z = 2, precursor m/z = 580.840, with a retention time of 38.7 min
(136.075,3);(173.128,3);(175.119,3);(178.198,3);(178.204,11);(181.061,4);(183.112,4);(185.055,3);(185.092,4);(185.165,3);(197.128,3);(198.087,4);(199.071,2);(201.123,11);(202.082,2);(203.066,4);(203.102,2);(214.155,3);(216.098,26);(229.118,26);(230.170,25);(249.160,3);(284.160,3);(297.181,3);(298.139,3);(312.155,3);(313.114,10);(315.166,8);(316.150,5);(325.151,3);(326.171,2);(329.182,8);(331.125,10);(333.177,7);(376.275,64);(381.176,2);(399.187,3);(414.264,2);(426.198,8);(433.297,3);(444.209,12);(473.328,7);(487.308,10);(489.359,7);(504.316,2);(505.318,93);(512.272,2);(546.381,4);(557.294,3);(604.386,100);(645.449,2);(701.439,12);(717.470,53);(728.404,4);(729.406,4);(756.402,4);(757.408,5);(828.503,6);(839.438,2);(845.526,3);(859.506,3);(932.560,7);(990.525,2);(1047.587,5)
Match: IDSQLVEK(tmt) - 99%
Mods: a TMT 6/10/11-plex tag on K8
Intensity explained: 77%
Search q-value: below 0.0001
Source protein: Transcobalamin-2 (Tcn2, O88968)
Location: 26-33
Peak annotations: 185.06 internal-DS-H2O | 198.09 internal-SQ-H2O | 201.12 a2 | 203.07 internal-DS | 216.10 internal-SQ | 229.12 b2 | 230.17 intact tag | 298.14 b3-H2O | 313.11 internal-DSQ-H2O | 316.15 b3 | 329.18 internal-SQL | 331.13 internal-DSQ | 376.28 y1 | 414.26 y5-H2O 2+ | 426.20 b4-H2O | 444.21 b4 | 487.31 y2-H2O | 505.32 y2 | 557.29 b5 | 604.39 y3 | 717.47 y4 | 828.50 y5-NH3 | 845.53 y5 | 932.56 y6 | 1047.59 y7

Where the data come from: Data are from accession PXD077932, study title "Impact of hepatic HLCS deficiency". The sample originates from Mus musculus. The sample: run type: fraction series; material: liver; genotype: Hlcs floxed; time: 24 h fasted; tmt mix: eGFP-injected control and iCre-injected Hlcs liver knockout; fraction: 24. Proteins were subjected to digestion with trypsin. The fragmentation method was HCD, and the measurements were made on Orbitrap Fusion Lumos.